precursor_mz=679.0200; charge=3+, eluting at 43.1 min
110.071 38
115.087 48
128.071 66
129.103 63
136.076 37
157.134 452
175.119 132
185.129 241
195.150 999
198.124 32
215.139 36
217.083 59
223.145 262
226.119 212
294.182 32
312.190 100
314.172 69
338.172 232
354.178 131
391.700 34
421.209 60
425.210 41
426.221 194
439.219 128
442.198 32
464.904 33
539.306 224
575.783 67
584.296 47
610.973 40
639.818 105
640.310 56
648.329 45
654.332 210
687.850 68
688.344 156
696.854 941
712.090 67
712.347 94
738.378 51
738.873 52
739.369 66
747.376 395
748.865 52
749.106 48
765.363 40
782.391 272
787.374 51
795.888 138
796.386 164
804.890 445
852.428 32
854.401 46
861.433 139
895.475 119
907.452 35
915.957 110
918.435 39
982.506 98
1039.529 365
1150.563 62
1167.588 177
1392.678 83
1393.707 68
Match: ALKIDTPQQGSIQDINHR at M+1
How sure: fairly confident
Formula: C86H144N28O29 | Protein match: Interleukin-36 alpha (IL36A, Q9UHA7) | Residues: 4-21 | Protein's organism: Homo sapiens
Matched peaks:
110.07  imm(H)
157.13  a2
175.12  y1
185.13  b2
198.12  internal PQ-CO
217.08  internal DT
226.12  internal PQ
354.18  internal PQQ
391.70  y6²⁺
426.22  y3
539.31  y4
575.78  y10-NH3²⁺
584.30  y10²⁺
639.82  y11-NH3²⁺
648.33  y11²⁺
654.33  y5
687.85  y12-H2O²⁺
688.34  y12-NH3²⁺
696.85  y12²⁺
738.38  y13-H2O²⁺
747.38  y13²⁺
765.36  y6-NH3
782.39  y6
795.89  y14-H2O²⁺
796.39  y14-H2O²⁺ 13C
804.89  y14²⁺
852.43  y15-H2O²⁺
861.43  y15²⁺
895.48  y7
982.51  y8
1039.53  y9
1150.56  y10-NH3
1167.59  y10

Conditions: The material is from Homo sapiens. Proteolysis: trypsin. Peptide fragmentation: HCD.